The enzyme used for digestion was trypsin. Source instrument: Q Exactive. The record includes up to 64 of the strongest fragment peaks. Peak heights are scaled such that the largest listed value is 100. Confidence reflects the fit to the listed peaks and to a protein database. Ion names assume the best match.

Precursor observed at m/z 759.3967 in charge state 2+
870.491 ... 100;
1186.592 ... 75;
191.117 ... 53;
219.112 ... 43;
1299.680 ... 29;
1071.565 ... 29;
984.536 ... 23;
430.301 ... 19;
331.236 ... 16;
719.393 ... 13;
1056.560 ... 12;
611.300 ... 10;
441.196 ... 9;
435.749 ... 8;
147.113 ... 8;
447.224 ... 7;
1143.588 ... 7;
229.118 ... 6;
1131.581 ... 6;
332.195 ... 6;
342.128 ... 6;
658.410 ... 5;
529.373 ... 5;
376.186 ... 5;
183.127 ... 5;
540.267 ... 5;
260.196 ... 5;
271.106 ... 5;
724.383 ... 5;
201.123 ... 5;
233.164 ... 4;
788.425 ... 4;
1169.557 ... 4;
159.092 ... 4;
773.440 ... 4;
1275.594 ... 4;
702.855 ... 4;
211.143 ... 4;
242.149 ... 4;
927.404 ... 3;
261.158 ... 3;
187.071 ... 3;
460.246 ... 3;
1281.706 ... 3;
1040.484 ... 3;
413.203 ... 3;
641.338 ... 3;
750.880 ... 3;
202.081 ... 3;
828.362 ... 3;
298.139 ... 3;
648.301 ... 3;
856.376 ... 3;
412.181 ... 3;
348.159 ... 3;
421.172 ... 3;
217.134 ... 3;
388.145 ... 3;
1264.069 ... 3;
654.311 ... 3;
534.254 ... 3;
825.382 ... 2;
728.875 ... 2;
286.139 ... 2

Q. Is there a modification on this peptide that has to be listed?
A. The answer is no.

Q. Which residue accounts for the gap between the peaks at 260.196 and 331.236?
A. The distance between the peaks is 71.040, which fits the residue mass of alanine (A), 71.037.

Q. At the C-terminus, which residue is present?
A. Lysine, K.

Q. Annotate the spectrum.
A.
147.113 → y1
260.196 → y2
331.236 → y3
430.301 → y4
529.373 → y5
658.410 → y6
773.440 → y7
870.491 → y8
435.749 → y8 2+
984.536 → y9
1071.565 → y10
1186.592 → y11
1299.680 → y12
219.112 → b2
332.195 → b3
447.224 → b4
534.254 → b5
648.301 → b6
641.338 → y12-H2O 2+
1169.557 → b11-H2O
191.117 → a2
750.880 → prec-NH3 2+
201.123 → internal ID-CO
202.081 → internal SN
229.118 → internal ID
233.164 → internal FI-CO
261.158 → internal FI
342.128 → internal PDE
376.186 → internal FID
441.196 → internal PDEV
540.267 → internal PDEVV
611.300 → internal PDEVVA

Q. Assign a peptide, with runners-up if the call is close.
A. AFIDSNPDEVVALK
Probability correct: 99%
Not ruled out: none